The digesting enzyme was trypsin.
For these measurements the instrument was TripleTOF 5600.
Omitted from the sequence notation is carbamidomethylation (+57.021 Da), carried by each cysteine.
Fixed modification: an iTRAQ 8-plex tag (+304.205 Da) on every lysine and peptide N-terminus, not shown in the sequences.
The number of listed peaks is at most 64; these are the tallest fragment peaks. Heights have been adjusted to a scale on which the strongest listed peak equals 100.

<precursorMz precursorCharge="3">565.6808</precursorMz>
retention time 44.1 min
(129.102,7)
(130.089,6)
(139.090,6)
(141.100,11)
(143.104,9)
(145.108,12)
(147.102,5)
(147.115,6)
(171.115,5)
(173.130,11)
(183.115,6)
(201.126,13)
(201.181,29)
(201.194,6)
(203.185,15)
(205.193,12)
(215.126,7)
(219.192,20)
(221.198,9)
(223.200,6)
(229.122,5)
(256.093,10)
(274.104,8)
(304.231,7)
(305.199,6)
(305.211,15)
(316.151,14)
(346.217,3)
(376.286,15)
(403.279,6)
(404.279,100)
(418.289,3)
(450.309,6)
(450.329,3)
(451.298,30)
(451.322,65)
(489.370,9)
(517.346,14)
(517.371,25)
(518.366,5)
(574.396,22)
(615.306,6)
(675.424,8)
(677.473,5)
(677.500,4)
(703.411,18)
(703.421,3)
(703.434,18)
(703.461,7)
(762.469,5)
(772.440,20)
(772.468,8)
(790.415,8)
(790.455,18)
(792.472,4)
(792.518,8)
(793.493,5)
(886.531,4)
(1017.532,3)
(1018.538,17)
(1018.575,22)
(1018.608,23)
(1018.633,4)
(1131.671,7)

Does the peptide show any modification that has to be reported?
No.

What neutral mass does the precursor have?
In daltons, 1694.021, from (m/z − 1.00728) × 3.

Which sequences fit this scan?
VIGESLDLIK
How sure: 99%
Close rivals: none

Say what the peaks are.
mz,ion
404.28,b1+
451.32,y1+
517.37,b2+
574.40,b3+
1018.58,b7+
772.44,b5-H2O+
703.43,b4+
790.46,b5+
376.29,a1+
316.15,internal-SLD
201.13,internal-SL
173.13,internal-SL-CO
256.09,internal-GES-H2O
489.37,a2+
792.52,y4+
274.10,internal-GES
1131.67,b8+
183.12,internal-SL-H2O
171.12,internal-IG
229.12,internal-LD
762.47,a5+
677.47,y3+

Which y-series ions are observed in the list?
y1, y3 and y4.